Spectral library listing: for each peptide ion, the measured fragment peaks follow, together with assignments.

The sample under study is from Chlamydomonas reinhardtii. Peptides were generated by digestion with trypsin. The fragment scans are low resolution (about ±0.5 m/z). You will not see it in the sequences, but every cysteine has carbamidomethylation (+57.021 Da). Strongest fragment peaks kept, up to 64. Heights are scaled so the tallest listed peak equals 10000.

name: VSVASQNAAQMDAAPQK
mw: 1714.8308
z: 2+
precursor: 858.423
mz: [372.2, 373.2, 443.3, 507.1, 514.3, 525.1, 544.2, 629.4, 665.6, 666.4, 680.5, 686.3, 711.3, 716.0, 718.6, 737.9, 739.4, 740.5, 743.4, 756.7, 757.4, 760.4, 765.5, 809.0, 810.3, 811.3, 812.6, 826.7, 827.7, 828.5, 833.3, 836.9, 840.7, 849.7, 888.5, 889.5, 934.6, 956.6, 959.5, 960.5, 968.8, 1026.1, 1027.3, 1030.6, 1031.5, 1086.7, 1087.6, 1144.6, 1145.7, 1158.6, 1202.6, 1219.8, 1255.6, 1256.6, 1272.7, 1273.6, 1274.6, 1309.7, 1326.7, 1327.7, 1344.7, 1345.7, 1359.8, 1360.7]
intensity: [4707, 483, 1447, 1512, 763, 1086, 652, 1521, 1057, 703, 420, 403, 395, 895, 523, 632, 568, 445, 394, 374, 489, 1578, 1163, 1110, 779, 449, 441, 463, 661, 1079, 857, 385, 1530, 853, 1492, 600, 827, 551, 2617, 858, 388, 10000, 830, 1329, 673, 477, 839, 1870, 946, 470, 560, 435, 551, 445, 656, 1345, 544, 391, 1796, 1476, 3303, 1635, 1298, 467]
label: ["y3", "y3 isotope", "y4", null, "y5", null, null, "y6", null, null, "y13^2", "b7", null, "y14^2", null, null, "b8-H2O", null, "y7-NH3", null, "b8", "y7", "y15^2", "y16^2", null, null, null, null, null, "b9", null, null, null, "parent-H2O^2", "y8", "y8 isotope", null, "b10", "y9", "y9 isotope", null, null, null, "y10", "y10 isotope", null, "b11", "y11", "y11 isotope", null, "b12", null, null, null, "y12", "b13", "b13 isotope", null, "b14-H2O", null, "b14", "b14 isotope", "y13", "y13 isotope"]
Estimated confidence: very strong, 99%

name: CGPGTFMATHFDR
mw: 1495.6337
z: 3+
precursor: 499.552
mz: [218.0, 287.8, 315.1, 338.2, 361.3, 373.8, 374.7, 375.8, 400.8, 403.2, 411.4, 413.6, 421.2, 421.8, 427.4, 428.3, 437.2, 438.1, 439.3, 454.2, 457.5, 464.3, 469.1, 473.3, 478.5, 479.2, 480.0, 481.1, 482.1, 483.2, 484.9, 487.8, 488.7, 490.5, 491.4, 493.5, 494.3, 512.8, 513.8, 538.9, 556.1, 563.7, 574.3, 591.6, 592.3, 603.0, 609.4, 616.5, 617.5, 631.5, 632.4, 638.5, 640.4, 641.3, 642.3, 648.4, 661.5, 668.9, 669.8, 675.3, 687.8, 688.7, 697.4, 746.4]
intensity: [1183, 434, 293, 309, 737, 410, 277, 315, 451, 403, 295, 281, 435, 385, 4368, 331, 600, 313, 814, 295, 296, 406, 342, 540, 330, 510, 309, 7754, 7676, 374, 3748, 4553, 958, 1642, 1079, 4009, 668, 743, 305, 635, 347, 621, 528, 393, 597, 432, 532, 322, 305, 1212, 764, 589, 10000, 3350, 372, 303, 298, 1086, 627, 407, 695, 292, 289, 361]
label: ["b2", null, "b3", null, null, null, null, null, null, null, null, null, null, null, "y11^3", null, "y3", null, "y7^2", null, null, null, null, "b5", null, null, null, null, null, null, null, null, null, null, null, "parent-H2O^3", null, null, null, null, null, null, "y4", null, null, null, null, null, null, "y11-H2O^2", null, null, "y11^2", null, null, null, null, "y12^2", null, "y5", null, null, null, "y6"]
Estimated confidence: very strong, 99%

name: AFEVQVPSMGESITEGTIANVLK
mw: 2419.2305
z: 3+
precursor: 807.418
mz: [348.1, 447.1, 473.3, 523.2, 544.3, 575.3, 657.4, 674.4, 675.4, 679.2, 684.2, 729.5, 730.4, 731.4, 738.9, 747.4, 749.3, 750.2, 757.2, 758.4, 766.7, 778.5, 780.4, 781.1, 783.2, 785.8, 787.5, 788.6, 789.6, 794.4, 795.3, 798.0, 798.8, 815.4, 816.8, 837.2, 865.1, 866.0, 874.0, 874.9, 914.6, 915.6, 923.6, 930.0, 931.0, 932.5, 944.4, 945.4, 953.8, 965.5, 974.5, 978.8, 987.8, 989.4, 1012.9, 1028.6, 1033.5, 1037.3, 1045.7, 1046.6, 1081.2, 1082.0, 1138.2, 1274.7]
intensity: [389, 554, 1193, 679, 1100, 583, 858, 5527, 1803, 414, 335, 938, 390, 534, 372, 494, 339, 506, 605, 714, 393, 387, 441, 410, 336, 420, 516, 1671, 10000, 686, 1650, 1016, 760, 908, 341, 1262, 2039, 609, 8838, 2194, 476, 445, 1126, 1281, 352, 351, 712, 422, 308, 342, 751, 1121, 1192, 424, 359, 394, 320, 366, 1109, 458, 1659, 416, 724, 360]
label: ["b3", "b4", "y4", null, "y5", "b5", "y6", "b6", "b6 isotope", null, null, null, null, null, "b14^2", null, null, null, null, "y7", null, null, null, null, null, null, null, null, null, null, null, null, null, "y8", null, null, "y17-H2O^2", null, "y17^2", null, null, null, "y18^2", "b18-H2O^2", null, null, "y9", "y9 isotope", null, null, "b19^2", null, "y19^2", "b9", null, null, null, "y20^2", "y10", null, "b21^2", null, null, null]
Estimated confidence: very strong, 99%